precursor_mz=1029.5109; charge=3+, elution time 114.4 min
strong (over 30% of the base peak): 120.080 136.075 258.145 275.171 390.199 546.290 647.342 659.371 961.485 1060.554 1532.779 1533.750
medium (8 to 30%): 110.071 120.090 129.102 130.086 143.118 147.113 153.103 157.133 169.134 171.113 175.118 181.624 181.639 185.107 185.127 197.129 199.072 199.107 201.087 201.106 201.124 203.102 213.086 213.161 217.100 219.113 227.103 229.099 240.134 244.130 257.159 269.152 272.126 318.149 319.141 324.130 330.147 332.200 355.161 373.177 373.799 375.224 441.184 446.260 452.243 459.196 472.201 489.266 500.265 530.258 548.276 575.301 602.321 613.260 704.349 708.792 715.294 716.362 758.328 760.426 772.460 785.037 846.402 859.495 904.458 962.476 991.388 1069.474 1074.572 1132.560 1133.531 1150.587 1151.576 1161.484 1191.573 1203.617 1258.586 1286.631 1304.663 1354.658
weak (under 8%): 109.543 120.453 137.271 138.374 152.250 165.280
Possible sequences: {"LAFSEVLSSDTVFSAPMTETNSLLGVDQK": 0.99}
PTMs: none
Molecular formula: C135H216N32O48S
Calculated mass: 3085.5165 Da
Matched intensity: 42%
Backbone bonds with an ion: 17 of 28
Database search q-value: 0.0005
Order not fixed by the main ion series: L1-A2, S4-E5, S8-A15, P16-M17, T20-N21
Fragment annotation:
y1 +K: 147.113
y2 +Q: 275.171
y3 +D: 390.199
y4 +V: 489.266
y5 +G: 546.290
y6 +L: 659.371
y7 +L: 772.460
y8 +S: 859.495
y10 +TN: 1074.572
y11 +E: 1203.617
y11^2: 602.321
y12 +T: 1304.663
y14 +PM: 1532.779
b2 +LA: 185.127
b3 +F: 332.200
b5 +SE: 548.276
b6 +V: 647.342
b7 +L: 760.426
y1-H2O: 129.102
y1-NH3: 130.086
y2-H2O: 257.159
y2-NH3: 258.145
y3-NH3: 373.177
b5-H2O: 530.258
b11-H2O: 1132.560
a2: 157.133
int(GVD): 272.126
int(PMT): 330.147
Imm-F: 120.080

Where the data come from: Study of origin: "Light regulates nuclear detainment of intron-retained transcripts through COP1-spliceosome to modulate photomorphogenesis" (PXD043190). The biological material was derived from Arabidopsis thaliana. Conditions of this sample: genotype: DCS3 overexpression (HA tag); treatment: immunoprecipitation bait DCS3 (HA tag). Digestion: trypsin. Mass spectrometer Orbitrap Fusion, fragmentation HCD.